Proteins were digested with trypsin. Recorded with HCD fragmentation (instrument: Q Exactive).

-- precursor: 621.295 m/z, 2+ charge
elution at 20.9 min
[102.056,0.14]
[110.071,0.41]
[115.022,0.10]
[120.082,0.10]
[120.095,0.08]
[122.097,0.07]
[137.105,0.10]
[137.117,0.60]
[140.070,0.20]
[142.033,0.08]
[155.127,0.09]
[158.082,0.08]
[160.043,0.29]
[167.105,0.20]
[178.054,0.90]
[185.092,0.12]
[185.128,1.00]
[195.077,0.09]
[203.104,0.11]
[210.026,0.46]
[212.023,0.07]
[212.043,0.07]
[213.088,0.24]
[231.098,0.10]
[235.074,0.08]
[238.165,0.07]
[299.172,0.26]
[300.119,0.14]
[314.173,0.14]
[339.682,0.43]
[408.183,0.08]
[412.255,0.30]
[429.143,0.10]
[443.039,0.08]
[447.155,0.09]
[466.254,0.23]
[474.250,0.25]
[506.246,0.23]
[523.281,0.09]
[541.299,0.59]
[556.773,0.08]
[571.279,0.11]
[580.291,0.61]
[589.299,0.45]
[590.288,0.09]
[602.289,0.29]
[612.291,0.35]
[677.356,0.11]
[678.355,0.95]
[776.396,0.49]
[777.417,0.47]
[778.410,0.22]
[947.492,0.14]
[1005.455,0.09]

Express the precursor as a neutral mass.
1240.575 Da, obtained as 2 × (m/z − 1.00728).

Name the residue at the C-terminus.
Arginine, written R.

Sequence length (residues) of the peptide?
The peptide is 10 residues long.

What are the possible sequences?
ETSM(+15.99)VHELNR(+10.01) (almost certain)

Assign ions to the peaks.
185.128 [y1] | 678.355 [y5] | 541.299 [y4] | 777.417 [y6] | 589.299 [precursor-CH4SO²⁺] | 339.682 [y5²⁺] | 110.071 [immonium H] | 612.291 [precursor-H2O²⁺] | 412.255 [y3] | 299.172 [y2] | 474.250 [y8-CH4SO²⁺] | 213.088 [b2-H2O] | 506.246 [y8²⁺] | 102.056 [a1] | 947.492 [y8-CH4SO] | 300.119 [b3-H2O] | 203.104 [a2] | 231.098 [b2] | 523.281 [y4-H2O] | 447.155 [b4-H2O] | 556.773 [y9²⁺] | 235.074 [SM(+15.99) internal]